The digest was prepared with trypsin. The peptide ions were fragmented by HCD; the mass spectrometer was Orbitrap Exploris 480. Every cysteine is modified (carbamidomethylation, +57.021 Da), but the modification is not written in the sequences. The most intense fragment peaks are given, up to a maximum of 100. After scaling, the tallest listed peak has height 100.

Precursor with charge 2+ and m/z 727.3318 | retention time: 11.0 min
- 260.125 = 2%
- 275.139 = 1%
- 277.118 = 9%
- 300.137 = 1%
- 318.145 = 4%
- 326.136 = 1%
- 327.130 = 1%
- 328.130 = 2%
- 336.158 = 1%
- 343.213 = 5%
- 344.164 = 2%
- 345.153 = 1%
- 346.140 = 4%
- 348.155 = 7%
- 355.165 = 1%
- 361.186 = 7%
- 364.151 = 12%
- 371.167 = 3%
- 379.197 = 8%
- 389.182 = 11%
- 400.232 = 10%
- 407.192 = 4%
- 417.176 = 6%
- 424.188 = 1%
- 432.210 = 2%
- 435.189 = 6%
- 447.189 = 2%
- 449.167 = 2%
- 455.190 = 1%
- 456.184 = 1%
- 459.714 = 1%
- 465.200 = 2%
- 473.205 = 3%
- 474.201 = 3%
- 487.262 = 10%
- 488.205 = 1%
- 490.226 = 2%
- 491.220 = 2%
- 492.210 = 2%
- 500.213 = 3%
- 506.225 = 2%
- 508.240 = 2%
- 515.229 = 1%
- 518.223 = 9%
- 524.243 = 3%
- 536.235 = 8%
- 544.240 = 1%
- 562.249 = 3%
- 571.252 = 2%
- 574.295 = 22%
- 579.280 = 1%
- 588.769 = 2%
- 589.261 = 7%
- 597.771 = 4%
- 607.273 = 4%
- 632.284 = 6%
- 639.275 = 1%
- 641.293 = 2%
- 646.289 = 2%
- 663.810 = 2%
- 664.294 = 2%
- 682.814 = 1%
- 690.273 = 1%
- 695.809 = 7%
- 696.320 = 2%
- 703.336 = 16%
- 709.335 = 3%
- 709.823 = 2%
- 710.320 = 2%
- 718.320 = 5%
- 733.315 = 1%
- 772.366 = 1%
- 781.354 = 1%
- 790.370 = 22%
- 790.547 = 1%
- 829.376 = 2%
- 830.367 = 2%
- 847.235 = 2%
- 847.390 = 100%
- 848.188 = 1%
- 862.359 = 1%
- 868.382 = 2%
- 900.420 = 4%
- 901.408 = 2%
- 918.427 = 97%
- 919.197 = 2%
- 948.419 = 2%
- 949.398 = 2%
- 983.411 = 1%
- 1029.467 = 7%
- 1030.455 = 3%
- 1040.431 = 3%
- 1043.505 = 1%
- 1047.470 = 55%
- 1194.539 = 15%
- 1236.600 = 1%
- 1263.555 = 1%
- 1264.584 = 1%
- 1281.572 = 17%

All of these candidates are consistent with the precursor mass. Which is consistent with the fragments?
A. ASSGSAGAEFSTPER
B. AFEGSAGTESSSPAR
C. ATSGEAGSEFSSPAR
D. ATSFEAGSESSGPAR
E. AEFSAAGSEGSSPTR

D, peptide ATSFEAGSESSGPAR. b and y ions matched in the spectrum: 2 for A, 3 for B, 6 for C, 20 for D and 3 for E.

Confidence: firm
Peak identities:
343.213 y(3)
400.232 y(4)
487.262 y(5)
574.295 y(6)
703.336 y(7)
790.370 y(8)
847.390 y(9)
918.427 y(10)
459.714 y(10)^2+
1047.470 y(11)
524.243 y(11)^2+
1194.539 y(12)
597.771 y(12)^2+
1281.572 y(13)
641.293 y(13)^2+
260.125 b(3)
407.192 b(4)
536.235 b(5)
607.273 b(6)
664.294 b(7)
772.366 y(8)-18
829.376 y(9)-18
830.367 y(9)-17
900.420 y(10)-18
901.408 y(10)-17
1029.467 y(11)-18
515.229 y(11)-18^2+
588.769 y(12)-18^2+
1263.555 y(13)-18
632.284 y(13)-18^2+
682.814 y(14)-18^2+
389.182 b(4)-18
518.223 b(5)-18
589.261 b(6)-18
646.289 b(7)-18
733.315 b(8)-18
862.359 b(9)-18
949.398 b(10)-18
379.197 a(4)
508.240 a(5)
579.280 a(6)
718.320 prec-18^2+
277.118 FE internal
318.145 TSF-18 internal
336.158 TSF internal
346.140 SFE-18 internal
348.155 FEA internal
364.151 SFE internal
435.189 SFEA internal
465.200 TSFE internal